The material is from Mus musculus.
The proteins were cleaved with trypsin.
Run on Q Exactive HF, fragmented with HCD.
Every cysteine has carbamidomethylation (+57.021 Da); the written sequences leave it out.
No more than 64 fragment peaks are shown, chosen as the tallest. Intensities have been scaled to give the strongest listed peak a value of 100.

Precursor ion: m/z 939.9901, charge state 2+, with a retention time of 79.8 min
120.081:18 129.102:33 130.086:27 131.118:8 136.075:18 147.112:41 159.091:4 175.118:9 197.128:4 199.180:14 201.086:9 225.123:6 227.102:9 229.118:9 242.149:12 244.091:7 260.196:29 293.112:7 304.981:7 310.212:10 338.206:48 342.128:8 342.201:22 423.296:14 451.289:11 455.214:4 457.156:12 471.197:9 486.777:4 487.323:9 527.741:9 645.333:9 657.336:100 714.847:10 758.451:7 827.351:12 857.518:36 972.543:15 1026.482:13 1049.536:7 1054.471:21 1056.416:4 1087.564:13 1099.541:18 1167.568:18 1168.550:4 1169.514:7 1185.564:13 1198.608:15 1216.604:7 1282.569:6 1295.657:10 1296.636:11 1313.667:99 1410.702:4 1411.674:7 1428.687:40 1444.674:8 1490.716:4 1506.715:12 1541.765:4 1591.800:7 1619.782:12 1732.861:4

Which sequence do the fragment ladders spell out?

Converting the precursor at m/z 939.9901 (2+) to neutral mass gives 1877.966 Da.

y series from the C-terminal end, starting value H2O + H+ (19.018):
y1 147.112: +128.094 = K
y2 260.196: +113.084 = L/I
y4 487.323: +227.127 = a mass that would fit A + R, or L/I + N, or Q + V
y6 758.451: +271.128 = a mass that would fit D + R
y7 857.518: +99.067 = V
y8 972.543: +115.025 = D
y9 1087.564: +115.021 = D
y10 1216.604: +129.040 = E
y11 1313.667: +97.063 = P
y12 1428.687: +115.020 = D
y13 1541.765: +113.078 = L/I
Last y ion to MH+: 337.21 = a gap, left open

Stepping through the b ions from the N-terminus, beginning from a proton (1.007):
b ion 225.123: +224.116 = a gap, left open
b ion 338.206: +113.083 = L/I
b ion 451.289: +113.083 = L/I
b ion 1506.715: +1055.426 = a gap, left open
b ion 1619.782: +113.067 = L/I
b ion 1732.861: +113.079 = L/I
From the last b ion to the whole peptide (MH+, less water): 128.10 = K

Given the precursor mass, the b ion at 1506.715 and the y ion at 487.323 break bonds that are 114.06 apart: N

What the steps support is {224.116}LLDPEDDV{271.128}NLLK; they leave the rest open. L stands for leucine or isoleucine, which have the same mass.

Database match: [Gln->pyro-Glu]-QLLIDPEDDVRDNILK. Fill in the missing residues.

224.116 = [Gln->pyro-Glu]-QL (calculated 224.116)
271.128 = RD (calculated 271.128)
The whole peptide comes to 1877.973 Da, against 1877.966 measured.

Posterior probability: 99%
Peaks accounted for:
147.112	y1 +K
260.196	y2 +L
487.323	y4 +NI
758.451	y6 +RD
857.518	y7 +V
972.543	y8 +D
486.777	y8²⁺
1087.564	y9 +D
1216.604	y10 +E
1313.667	y11 +P
657.336	y11²⁺
1428.687	y12 +D
714.847	y12²⁺
1541.765	y13 +I
225.123	b2 +[Gln->pyro-Glu]-QL
338.206	b3 +L
451.289	b4 +I
1506.715	b13
1619.782	b14 +I
1732.861	b15 +L
129.102	y1-H2O
130.086	y1-NH3
1198.608	y10-H2O
1295.657	y11-H2O
1296.636	y11-NH3
1411.674	y12-NH3
197.128	a2
310.212	a3
423.296	a4
1591.800	a14
227.102	int PE
229.118	int ID
342.128	int DPE
342.201	int LID
455.214	int IDPE
457.156	int DPED